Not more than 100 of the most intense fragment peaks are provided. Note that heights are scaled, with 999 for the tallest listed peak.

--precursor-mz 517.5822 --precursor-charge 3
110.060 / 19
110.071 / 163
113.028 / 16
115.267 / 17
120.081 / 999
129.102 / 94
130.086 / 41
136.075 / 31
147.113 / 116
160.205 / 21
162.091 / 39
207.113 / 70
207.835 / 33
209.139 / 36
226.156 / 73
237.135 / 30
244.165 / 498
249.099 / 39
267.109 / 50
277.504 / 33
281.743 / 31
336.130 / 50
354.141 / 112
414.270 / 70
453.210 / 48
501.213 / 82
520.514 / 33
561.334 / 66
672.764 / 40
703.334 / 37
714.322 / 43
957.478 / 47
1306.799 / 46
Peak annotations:
mz,ion
147.113,y(1)
244.165,y(2)
414.270,y(4)
561.334,y(5)
501.213,b(4)
714.322,b(6)
129.102,y(1)-H2O
130.086,y(1)-NH3
226.156,y(2)-H2O
207.113,a(2)
209.139,int(HV-CO)
237.135,int(HV)
249.099,int(EH-H2O)
267.109,int(EH)
336.130,int(SEH-H2O)
354.141,int(SEH)
453.210,int(SEHV)
110.071,imm(H)
120.081,imm(F)
Proposed sequence: FSEHVNEM[Oxidation]FGLPK (near certain, 99%)
Modified residues: oxidation on M8
Chemical formula: C70H103N17O21S
Calculated monoisotopic mass: 1549.7235 Da
Matched intensity: 86%
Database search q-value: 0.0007
Source protein: Uncharacterized protein LOC108252078 (LOC108252078, A0A1S4E8J2)
Location: 53-65
Stretches of unproven order: F1-H4, V5-N6, E7-M8, G10-L11

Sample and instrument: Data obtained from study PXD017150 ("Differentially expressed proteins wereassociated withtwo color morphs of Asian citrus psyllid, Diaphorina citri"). This sample is of Diaphorina citri origin. Protein digestion was performed with trypsin. MS used: Q Exactive.